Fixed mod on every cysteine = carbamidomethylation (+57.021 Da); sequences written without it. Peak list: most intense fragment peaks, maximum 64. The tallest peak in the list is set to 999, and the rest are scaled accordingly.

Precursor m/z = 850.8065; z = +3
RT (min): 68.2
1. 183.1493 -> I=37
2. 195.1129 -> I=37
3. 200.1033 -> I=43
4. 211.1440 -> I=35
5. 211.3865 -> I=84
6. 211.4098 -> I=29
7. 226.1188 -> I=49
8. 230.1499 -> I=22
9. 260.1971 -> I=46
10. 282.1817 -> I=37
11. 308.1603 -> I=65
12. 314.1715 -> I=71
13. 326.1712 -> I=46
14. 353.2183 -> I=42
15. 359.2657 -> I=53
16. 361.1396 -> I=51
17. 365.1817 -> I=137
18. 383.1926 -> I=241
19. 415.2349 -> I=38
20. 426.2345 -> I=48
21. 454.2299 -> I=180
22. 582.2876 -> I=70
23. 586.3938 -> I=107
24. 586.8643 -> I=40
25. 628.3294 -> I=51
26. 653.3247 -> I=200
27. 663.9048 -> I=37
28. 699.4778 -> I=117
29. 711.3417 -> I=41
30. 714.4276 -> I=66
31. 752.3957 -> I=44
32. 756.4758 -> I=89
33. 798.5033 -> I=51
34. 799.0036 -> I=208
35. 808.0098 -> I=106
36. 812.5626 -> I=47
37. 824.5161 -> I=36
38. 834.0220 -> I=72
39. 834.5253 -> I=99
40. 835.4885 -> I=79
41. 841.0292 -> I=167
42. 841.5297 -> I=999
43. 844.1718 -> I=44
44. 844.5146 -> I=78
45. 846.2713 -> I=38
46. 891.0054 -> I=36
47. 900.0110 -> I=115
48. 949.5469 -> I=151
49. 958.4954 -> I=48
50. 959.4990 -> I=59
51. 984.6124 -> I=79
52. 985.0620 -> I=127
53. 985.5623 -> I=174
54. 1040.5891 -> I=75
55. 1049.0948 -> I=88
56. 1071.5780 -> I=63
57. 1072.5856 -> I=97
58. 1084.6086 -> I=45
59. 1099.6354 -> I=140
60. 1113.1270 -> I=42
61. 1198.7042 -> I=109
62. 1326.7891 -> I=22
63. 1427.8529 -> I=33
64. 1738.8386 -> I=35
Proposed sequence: (pyro)-QLTGAQAVELETKVDGDILGGIVIK (confident, 99%)
Modified residues: cyclisation to pyroglutamate on the N-terminus | Elemental formula: C113H192N28O38 | Monoisotopic mass: 2549.3952 Da | Error: +1.0 ppm | From protein: ATP synthase subunit delta (atpH, P27180) | Residues: 136-160 | Measured neutral mass: 2549.398 Da | Stretches of unproven order: Q1-T3, L10-E11, G16-D17, G20-I22, I24-K25
Interpreted peaks: 383.1926 b4, 653.3247 b7, 454.2299 b5, 985.5623 y19++ isotope, 949.5469 y18++, 1099.6354 y11, 365.1817 b4-H2O, 985.0620 y19++, 699.4778 y7, 900.0110 y17++, 1198.7042 y12, 586.3938 y6, 1049.0948 y20++, 984.6124 y10, 835.4885 y16++, 1040.5891 y20-NH3++, 582.2876 b6, 714.4276 y14++, 308.1603 b3-H2O, 359.2657 y3, 426.2345 a5, 812.5626 y8, 260.1971 y2, 326.1712 b3, 1084.6086 y21++, 752.3957 b8, 200.1033 internal AQ, 1113.1270 y22++, 663.9048 y13++, 891.0054 y17-H2O++, 1738.8386 b17, 1427.8529 y14, 230.1499 internal TK, 1326.7891 y13

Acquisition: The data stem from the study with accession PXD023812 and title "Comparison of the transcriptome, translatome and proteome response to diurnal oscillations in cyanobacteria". Taxon: Synechocystis sp. PCC 6803 substr. GT-I. The study asks why oscillating transcription under day-night cycles does not translate into oscillating protein levels in cyanobacteria. Synechocystis sp. PCC 6803 was grown in a turbidostat photobioreactor under an artificial sinusoidal day-night light regime and sampled at five diurnal time points in duplicate. The runs are the shotgun proteomics layer of a transcriptome, translatome and proteome comparison. Experimental condition: strain: PCC 6803 substrain GT-I; material: cells; medium: BG-11; setting: turbidostat photobioreactor, artificial day-night light regime, 7% CO2. Peptides were produced with trypsin as the protease. Spectra from Q Exactive HF, fragmentation method HCD.